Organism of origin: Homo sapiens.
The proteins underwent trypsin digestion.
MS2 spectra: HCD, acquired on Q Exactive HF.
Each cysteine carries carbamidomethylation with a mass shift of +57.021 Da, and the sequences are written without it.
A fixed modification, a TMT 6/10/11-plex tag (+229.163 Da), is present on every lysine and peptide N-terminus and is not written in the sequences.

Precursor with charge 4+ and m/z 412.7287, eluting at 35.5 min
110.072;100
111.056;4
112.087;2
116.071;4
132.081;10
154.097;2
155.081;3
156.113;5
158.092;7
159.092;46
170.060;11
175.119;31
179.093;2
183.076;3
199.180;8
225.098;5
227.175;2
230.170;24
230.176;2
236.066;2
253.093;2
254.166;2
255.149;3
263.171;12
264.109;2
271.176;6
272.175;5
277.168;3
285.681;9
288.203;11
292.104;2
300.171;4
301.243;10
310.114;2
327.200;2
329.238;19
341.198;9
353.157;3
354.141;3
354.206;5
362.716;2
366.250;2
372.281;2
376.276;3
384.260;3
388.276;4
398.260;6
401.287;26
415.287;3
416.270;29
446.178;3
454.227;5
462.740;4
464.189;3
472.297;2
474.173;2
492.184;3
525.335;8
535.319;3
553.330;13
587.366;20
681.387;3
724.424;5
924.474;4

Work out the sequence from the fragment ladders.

Precursor m/z = 412.7287, charge = 4+, neutral mass = 1646.886 Da.

y ladder as read from the C-terminus, with water plus a proton (19.018) as the base:
y1 175.119: +156.101 = R
y2 288.203: +113.084 = L/I
y3 401.287: +113.084 = L/I
y4 587.366: +186.079 = W
y5 724.424: +137.058 = H
From the last y ion to the whole peptide (MH+): 923.47 = residues not identified by this step

b ladder (N-terminus first), start = proton (1.007):
b1 329.238: +328.231 = V with the terminal +229.16
b2 416.270: +87.032 = S
b3 553.330: +137.060 = H
b4 681.387: +128.057 = Q
b 924.474: +243.087 = possibly D + Q, or E + N, or G + W

From these steps alone: VSHQ[gap 243.087]HWLLR. I and L are not distinguished.

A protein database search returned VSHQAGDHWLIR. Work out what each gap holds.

The gap of 243.087 is AGD, calculated 243.086.
Its calculated mass is 1646.884 Da, and the precursor gives 1646.886.

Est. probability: 99%
Identified fragments: immonium H at 110.072, immonium W at 159.092, y1 at 175.119, b2 at 416.270, y3 at 401.287, tag ion at 230.170, y4 at 587.366, b1 at 329.238, b3 at 553.330, y2 at 288.203, a1 at 301.243, b4++ at 341.198, a3 at 525.335, int(LI-CO) at 199.180, y1-NH3 at 158.092, y2-NH3 at 271.176, b2-H2O at 398.260, int(SH) at 225.098, b7-NH3++ at 454.227, y5 at 724.424, int(WL-CO) at 272.175, y5-NH3++ at 354.206, a2 at 388.276, b7 at 924.474, b7++ at 462.740, int(WL) at 300.171, int(SHQ) at 353.157, b3-H2O at 535.319, b3++ at 277.168, b4 at 681.387, y3-NH3 at 384.260, y5++ at 362.716, int(GDH) at 310.114, int(DH) at 253.093, immonium R-NH3 at 112.087, int(LI) at 227.175